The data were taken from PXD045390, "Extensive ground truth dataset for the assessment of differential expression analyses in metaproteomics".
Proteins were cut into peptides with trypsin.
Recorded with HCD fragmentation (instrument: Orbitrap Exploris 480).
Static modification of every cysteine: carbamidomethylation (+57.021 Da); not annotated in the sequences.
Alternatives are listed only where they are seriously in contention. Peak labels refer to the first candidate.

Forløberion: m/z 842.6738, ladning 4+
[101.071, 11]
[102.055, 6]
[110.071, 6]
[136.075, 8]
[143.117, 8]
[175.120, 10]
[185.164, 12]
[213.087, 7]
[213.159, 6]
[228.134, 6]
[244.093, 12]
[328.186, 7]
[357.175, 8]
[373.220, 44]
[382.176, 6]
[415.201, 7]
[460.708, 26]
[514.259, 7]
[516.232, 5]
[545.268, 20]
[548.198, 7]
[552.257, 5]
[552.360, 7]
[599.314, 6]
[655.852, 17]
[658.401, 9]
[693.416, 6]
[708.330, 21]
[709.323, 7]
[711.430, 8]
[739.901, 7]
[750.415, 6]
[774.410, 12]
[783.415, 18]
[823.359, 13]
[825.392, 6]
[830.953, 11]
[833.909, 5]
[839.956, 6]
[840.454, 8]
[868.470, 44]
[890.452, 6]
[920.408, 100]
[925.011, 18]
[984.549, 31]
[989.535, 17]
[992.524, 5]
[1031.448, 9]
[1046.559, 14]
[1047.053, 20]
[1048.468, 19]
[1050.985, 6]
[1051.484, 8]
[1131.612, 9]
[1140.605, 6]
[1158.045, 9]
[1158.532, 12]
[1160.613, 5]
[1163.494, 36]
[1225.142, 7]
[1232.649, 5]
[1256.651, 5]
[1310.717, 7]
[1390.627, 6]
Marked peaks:
101.071,imm. Q
102.055,imm. E
110.071,imm. H
136.075,imm. Y
175.120,y(1)
213.087,internal PD
228.134,internal NL
244.093,internal EN
357.175,internal IEN
373.220,y(3)
415.201,b(4)
460.708,y(8)++
514.259,b(10)++
516.232,y(9)-NH3++
545.268,y(5)
548.198,internal PDYGD
552.257,b(5)
599.314,b(12)++
655.852,b(13)++
708.330,y(6)
739.901,b(15)++
774.410,b(16)-H2O++
783.415,b(16)++
823.359,y(7)
830.953,b(17)-H2O++
839.956,b(17)++
840.454,b(17)++ isotope
868.470,b(18)++
890.452,b(9)
920.408,y(8)
925.011,b(19)++
989.535,b(20)++
1031.448,y(9)-NH3
1046.559,b(21)++
1047.053,b(21)++ isotope
1048.468,y(9)
1140.605,b(11)
1160.613,b(23)++
1163.494,y(10)
1310.717,b(13)
1390.627,y(12)
Candidate: M(ox)PAVHGAPIHIGLPASIGIENLDQPDYGDPTR
Confidence: 99%
Theoretical neutral mass: 3366.6667 Da
Precursor mass error: -0.2 ppm
Explained intensity: 77%
Bonds covered: 22 of 31
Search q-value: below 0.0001
Residues the ladder does not order: M1-V4, G6-I9, P14-A15, G28-D29, P30-T31